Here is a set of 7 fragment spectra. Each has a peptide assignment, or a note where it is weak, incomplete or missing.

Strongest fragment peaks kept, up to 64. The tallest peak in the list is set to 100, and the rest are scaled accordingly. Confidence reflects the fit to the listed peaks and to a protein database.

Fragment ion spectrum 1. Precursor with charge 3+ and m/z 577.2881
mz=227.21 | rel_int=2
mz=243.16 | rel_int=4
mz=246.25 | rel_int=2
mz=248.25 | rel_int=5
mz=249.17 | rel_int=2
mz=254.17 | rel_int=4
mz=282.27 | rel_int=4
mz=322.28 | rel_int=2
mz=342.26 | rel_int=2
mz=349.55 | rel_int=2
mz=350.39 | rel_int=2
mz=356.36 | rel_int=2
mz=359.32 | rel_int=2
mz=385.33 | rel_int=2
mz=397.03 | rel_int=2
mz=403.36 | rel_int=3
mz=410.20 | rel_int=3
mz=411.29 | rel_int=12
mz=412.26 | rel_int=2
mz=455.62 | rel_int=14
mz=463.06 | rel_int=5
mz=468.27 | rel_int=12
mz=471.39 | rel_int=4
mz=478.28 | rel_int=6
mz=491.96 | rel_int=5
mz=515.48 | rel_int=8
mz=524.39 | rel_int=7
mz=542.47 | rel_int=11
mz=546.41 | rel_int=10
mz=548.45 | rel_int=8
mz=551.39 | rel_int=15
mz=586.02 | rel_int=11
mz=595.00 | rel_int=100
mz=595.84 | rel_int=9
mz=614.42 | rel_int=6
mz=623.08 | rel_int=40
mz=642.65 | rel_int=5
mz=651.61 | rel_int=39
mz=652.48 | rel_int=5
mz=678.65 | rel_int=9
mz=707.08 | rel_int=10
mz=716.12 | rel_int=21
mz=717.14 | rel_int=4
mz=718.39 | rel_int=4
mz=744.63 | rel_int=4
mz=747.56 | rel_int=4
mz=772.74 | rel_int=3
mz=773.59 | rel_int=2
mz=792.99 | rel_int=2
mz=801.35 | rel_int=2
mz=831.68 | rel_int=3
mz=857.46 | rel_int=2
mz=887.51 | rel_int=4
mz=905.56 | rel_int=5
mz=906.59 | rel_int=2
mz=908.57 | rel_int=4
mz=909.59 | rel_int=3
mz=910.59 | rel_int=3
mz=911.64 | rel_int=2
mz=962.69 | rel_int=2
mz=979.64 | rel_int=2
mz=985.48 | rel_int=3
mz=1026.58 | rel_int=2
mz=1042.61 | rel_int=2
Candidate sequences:
  EGLELPEDEE(+57.02)EKKK (unlikely)
  EGLELPEDEEE(+57.02)KKK (unlikely)
  EGLELPE(+57.02)DEEEKKK (unlikely)
Localization is not certain.
Explained peaks, taking the likeliest candidate: 403.36 is y3, 718.39 is y5, 546.41 is y8^2, 595.00 is y9^2, 651.61 is y10^2, 716.12 is y11^2, 542.47 is b5, 586.02 is y9-18^2, 707.08 is y11-18^2, 411.29 is b4-18, 515.48 is y12^3 or y4-17, 412.26 is b4-18+i

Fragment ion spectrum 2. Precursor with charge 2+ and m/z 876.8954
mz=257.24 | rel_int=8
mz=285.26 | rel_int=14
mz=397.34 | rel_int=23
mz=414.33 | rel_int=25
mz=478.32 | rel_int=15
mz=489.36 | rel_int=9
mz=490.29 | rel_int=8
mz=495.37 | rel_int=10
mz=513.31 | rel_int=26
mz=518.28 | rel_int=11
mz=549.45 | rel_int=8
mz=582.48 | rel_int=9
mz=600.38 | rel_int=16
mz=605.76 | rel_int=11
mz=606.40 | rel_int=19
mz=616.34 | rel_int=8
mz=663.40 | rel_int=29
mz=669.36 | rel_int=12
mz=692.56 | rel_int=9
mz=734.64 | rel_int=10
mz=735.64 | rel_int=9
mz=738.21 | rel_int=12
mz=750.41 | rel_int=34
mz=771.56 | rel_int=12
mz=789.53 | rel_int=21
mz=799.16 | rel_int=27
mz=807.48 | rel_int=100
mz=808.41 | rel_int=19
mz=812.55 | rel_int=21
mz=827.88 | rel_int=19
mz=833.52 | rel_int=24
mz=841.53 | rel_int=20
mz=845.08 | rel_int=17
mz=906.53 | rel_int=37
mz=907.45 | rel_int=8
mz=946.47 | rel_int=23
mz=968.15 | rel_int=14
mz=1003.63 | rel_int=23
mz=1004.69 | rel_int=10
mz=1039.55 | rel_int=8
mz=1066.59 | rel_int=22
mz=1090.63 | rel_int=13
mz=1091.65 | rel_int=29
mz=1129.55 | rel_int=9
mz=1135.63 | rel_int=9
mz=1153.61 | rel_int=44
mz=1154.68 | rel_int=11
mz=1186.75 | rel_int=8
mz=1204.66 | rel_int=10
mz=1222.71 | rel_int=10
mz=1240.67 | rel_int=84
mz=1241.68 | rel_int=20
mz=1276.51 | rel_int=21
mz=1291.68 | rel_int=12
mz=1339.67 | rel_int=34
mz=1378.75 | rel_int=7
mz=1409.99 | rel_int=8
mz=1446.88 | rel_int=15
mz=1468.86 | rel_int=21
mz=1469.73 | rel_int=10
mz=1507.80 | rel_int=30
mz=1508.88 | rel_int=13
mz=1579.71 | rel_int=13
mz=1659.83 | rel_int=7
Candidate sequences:
  (+57.02)-NLEVSSC(+57.02)VGSGGSSEAR (likely)
Explained peaks: 549.45 is y5, 606.40 is y6, 663.40 is y7, 750.41 is y8, 807.48 is y9, 906.53 is y10, 1066.59 is y11, 1153.61 is y12, 1240.67 is y13, 1339.67 is y14, 1468.86 is y15, 285.26 is b2, 414.33 is b3, 513.31 is b4, 600.38 is b5, 946.47 is b8, 1003.63 is b9, 1090.63 is b10, 1204.66 is b12, 1291.68 is b13, 1378.75 is b14, 1507.80 is b15, 1135.63 is y12-18, 397.34 is b3-17, 495.37 is b4-18, 582.48 is b5-18, 669.36 is b6-18, 1129.55 is b11-18, 1186.75 is b12-18, 257.24 is a2, 808.41 is y9+i, 907.45 is y10+i, 1004.69 is b9+i, 1154.68 is y12+i, 1241.68 is y13+i, 1469.73 is y15+i, 1508.88 is b15+i

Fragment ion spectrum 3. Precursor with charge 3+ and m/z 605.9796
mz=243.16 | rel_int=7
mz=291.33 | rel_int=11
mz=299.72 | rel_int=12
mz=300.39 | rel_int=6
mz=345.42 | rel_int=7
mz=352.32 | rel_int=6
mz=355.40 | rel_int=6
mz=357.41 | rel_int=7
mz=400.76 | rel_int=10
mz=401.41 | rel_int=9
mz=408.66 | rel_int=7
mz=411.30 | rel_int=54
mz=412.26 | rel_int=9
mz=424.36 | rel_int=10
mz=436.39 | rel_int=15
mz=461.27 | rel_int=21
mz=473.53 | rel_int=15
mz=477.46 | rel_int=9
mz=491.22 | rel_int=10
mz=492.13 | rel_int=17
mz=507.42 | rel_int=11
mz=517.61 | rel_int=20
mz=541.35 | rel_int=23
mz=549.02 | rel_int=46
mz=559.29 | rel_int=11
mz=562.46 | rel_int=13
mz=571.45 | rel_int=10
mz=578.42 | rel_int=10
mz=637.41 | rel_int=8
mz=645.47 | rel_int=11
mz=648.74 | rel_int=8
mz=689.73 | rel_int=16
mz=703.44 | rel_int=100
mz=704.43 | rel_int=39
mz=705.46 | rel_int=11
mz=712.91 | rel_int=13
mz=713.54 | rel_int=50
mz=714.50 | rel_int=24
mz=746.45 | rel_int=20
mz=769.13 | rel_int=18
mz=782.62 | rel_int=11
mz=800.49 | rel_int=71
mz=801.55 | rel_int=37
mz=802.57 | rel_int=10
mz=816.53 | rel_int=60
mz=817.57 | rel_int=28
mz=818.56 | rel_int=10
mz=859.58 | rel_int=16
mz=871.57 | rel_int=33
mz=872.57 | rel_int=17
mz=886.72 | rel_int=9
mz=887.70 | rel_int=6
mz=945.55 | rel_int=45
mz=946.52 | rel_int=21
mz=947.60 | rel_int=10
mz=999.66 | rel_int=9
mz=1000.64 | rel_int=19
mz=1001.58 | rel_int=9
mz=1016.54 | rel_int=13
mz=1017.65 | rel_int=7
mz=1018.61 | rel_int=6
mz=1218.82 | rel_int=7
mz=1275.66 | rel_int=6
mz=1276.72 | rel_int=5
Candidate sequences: unassigned

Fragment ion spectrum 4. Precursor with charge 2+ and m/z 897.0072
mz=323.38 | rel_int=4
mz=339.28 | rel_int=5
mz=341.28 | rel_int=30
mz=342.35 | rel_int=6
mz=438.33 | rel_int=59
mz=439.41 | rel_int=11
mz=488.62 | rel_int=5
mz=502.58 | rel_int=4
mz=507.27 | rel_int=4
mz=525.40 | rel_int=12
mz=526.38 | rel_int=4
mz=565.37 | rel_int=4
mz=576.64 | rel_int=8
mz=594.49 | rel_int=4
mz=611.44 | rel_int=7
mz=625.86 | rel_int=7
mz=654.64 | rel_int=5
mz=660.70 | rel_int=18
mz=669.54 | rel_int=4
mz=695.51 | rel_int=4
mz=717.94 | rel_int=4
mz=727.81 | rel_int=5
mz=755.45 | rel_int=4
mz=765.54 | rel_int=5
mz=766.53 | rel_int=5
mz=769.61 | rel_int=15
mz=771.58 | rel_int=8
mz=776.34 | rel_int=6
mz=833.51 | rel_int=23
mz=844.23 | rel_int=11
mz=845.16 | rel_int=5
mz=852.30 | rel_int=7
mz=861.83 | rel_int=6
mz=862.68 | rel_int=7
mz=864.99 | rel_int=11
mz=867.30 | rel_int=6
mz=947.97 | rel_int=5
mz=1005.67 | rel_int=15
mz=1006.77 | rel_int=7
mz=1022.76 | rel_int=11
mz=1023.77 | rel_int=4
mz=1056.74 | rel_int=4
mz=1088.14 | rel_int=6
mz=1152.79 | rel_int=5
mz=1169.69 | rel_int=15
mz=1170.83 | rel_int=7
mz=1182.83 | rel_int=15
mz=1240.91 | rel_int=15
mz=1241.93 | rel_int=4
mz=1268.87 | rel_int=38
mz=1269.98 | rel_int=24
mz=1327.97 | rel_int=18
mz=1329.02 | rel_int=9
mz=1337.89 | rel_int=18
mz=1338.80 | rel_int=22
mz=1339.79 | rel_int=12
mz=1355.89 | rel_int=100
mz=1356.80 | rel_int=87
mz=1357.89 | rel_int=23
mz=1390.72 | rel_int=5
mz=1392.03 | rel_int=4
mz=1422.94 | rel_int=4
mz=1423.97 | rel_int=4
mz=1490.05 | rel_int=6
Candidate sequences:
  (+57.02)-QVAVRPQSVFVSPPPK (unlikely)
Explained peaks: 341.28 is y3, 438.33 is y4, 525.40 is y5, 771.58 is y7, 1182.83 is y11, 1338.80 is y12, 611.44 is b5, 1022.76 is b9, 1169.69 is b10, 1268.87 is b11, 1355.89 is b12, 323.38 is y3-18, 339.28 is b3-17, 594.49 is b5-17, 1005.67 is b9-17, 1152.79 is b10-17, 1337.89 is b12-18, 439.41 is y4+i, 526.38 is y5+i, 1006.77 is b9-17+i, 1023.77 is b9+i, 1170.83 is b10+i, 1269.98 is b11+i, 1339.79 is y12+i, 1356.80 is b12+i

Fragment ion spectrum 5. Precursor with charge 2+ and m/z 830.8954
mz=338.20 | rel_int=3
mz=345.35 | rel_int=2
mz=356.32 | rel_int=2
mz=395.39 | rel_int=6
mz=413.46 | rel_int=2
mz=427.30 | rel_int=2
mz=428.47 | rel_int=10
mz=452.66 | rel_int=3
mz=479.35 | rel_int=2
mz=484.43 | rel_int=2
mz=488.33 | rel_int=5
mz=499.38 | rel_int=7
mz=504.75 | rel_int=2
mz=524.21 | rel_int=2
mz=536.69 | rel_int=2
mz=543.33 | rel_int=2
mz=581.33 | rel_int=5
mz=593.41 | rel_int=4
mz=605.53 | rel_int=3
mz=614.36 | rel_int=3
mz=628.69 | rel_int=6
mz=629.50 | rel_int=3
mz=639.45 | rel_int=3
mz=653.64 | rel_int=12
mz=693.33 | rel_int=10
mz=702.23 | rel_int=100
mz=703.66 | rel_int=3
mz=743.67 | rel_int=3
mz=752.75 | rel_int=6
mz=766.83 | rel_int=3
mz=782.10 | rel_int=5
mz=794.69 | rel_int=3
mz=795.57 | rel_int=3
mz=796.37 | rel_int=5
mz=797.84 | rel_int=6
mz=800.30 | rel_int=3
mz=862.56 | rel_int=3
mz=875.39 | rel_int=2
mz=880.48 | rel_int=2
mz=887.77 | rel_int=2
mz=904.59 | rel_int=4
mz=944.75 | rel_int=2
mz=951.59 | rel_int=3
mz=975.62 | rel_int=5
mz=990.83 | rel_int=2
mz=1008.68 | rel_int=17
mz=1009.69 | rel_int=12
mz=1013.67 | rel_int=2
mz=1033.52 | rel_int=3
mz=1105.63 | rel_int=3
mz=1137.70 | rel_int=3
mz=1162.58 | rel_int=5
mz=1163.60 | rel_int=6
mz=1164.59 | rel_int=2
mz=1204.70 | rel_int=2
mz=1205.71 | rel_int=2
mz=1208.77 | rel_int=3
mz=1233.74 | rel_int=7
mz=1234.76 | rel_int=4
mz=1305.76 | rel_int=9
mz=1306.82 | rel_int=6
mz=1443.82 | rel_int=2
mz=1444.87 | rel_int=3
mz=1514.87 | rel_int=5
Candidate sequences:
  (+27.99)-ETPPAEGEGHEAPIAK (likely)
  ET(+27.99)PPAEGEGHEAPIAK (unlikely)
Localization is not certain.
From protein: SH3 and PX domain-containing protein 2A (SH3PXD2A, Q5TCZ1)
Explained peaks, taking the likeliest candidate: 428.47 is y4, 499.38 is y5, 951.59 is y9, 1008.68 is y10, 1137.70 is y11, 1208.77 is y12, 1305.76 is y13, 653.64 is y13^2, 702.23 is y14^2, 356.32 is b3, 1033.52 is b10, 1162.58 is b11, 1233.74 is b12, 1443.82 is b14, 1514.87 is b15, 1009.69 is y10+i, 1234.76 is b12+i, 1306.82 is y13+i

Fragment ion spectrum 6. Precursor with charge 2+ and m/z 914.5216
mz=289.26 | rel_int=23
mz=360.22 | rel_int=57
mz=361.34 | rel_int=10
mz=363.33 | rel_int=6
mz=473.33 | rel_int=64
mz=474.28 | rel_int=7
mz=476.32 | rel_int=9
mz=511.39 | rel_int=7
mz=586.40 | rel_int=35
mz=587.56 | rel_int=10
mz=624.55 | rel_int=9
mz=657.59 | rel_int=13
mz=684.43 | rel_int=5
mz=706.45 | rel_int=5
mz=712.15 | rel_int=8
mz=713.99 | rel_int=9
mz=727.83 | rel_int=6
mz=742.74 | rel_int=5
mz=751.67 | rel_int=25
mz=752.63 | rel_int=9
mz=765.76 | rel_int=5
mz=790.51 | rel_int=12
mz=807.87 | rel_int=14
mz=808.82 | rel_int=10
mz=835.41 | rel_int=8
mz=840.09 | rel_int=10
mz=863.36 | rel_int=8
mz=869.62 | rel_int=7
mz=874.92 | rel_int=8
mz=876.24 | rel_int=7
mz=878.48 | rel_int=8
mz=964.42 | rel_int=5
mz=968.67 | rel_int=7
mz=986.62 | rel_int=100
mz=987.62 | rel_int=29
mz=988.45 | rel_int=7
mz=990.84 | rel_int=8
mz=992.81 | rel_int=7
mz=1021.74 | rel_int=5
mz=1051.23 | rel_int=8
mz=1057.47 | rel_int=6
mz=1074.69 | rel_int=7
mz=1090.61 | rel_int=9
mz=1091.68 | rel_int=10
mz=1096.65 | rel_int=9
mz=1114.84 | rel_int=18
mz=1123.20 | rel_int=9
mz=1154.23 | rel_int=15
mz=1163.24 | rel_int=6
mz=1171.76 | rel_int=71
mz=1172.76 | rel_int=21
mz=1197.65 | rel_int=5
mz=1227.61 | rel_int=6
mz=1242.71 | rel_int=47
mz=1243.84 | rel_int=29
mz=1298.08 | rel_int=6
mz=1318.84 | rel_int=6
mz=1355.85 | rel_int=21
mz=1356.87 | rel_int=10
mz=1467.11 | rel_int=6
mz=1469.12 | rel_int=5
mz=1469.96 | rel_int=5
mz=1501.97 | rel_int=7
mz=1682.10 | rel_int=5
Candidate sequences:
  (+27.99)-IFALLAGKPVWQLSEK (probable)
Theoretical neutral mass: 1827.0295 Da; Cleavages seen: 11 of 15; From protein: Nuclear pore complex protein Nup98-Nup96 (NUP98, P52948); Order taken from the database: I1-F2, P9-V10, W11-Q12, S14-E15
Explained peaks: 363.33 is y3, 476.32 is y4, 790.51 is y6, 986.62 is y8, 1114.84 is y9, 1171.76 is y10, 1242.71 is y11, 1355.85 is y12, 289.26 is b2, 360.22 is b3, 473.33 is b4, 586.40 is b5, 657.59 is b6, 1682.10 is b15, 968.67 is y8-18, 1096.65 is y9-18, 1021.74 is b10-17, 361.34 is b3+i, 474.28 is b4+i, 587.56 is b5+i, 987.62 is y8+i, 1172.76 is y10+i, 1243.84 is y11+i, 1356.87 is y12+i

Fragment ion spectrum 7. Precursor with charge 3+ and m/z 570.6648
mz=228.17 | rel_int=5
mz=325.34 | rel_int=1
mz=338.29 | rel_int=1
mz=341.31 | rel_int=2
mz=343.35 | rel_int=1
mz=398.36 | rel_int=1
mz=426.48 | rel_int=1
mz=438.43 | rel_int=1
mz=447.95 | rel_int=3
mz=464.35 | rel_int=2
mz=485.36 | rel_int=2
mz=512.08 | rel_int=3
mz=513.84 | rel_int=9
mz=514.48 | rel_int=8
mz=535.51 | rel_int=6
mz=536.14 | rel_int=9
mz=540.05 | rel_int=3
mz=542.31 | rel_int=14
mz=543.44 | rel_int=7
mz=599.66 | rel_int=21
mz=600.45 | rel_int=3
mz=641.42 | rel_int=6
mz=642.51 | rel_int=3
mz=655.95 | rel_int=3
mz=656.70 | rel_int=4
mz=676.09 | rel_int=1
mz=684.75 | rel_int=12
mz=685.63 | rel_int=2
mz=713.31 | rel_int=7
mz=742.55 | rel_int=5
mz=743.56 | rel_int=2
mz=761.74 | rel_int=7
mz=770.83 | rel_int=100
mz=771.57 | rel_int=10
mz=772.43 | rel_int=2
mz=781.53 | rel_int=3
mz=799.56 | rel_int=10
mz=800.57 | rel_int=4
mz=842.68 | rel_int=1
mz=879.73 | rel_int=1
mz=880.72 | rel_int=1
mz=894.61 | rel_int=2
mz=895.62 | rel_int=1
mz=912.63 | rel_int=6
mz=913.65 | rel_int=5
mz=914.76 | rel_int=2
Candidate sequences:
  GLNGGITPLN(+0.98)SISPLKK (possible)
  GLN(+0.98)GGITPLNSISPLKK (possible)
Localization is not certain.
From protein: Cytoplasmic polyadenylation element-binding protein 4 (CPEB4, Q17RY0)
Explained peaks, taking the likeliest candidate: 485.36 is y4, 599.66 is y11^2, 656.70 is y12^2, 684.75 is y13^2, 713.31 is y14^2, 770.83 is y15^2

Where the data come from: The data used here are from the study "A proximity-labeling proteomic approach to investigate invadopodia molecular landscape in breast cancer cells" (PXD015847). Source organism: Homo sapiens. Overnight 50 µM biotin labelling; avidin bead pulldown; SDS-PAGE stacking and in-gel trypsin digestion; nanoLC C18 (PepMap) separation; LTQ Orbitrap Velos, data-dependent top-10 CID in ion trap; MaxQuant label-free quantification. Proteolysis: trypsin. Recorded on LTQ Orbitrap Velos. MS2 resolution: low (0.5 m/z tolerance).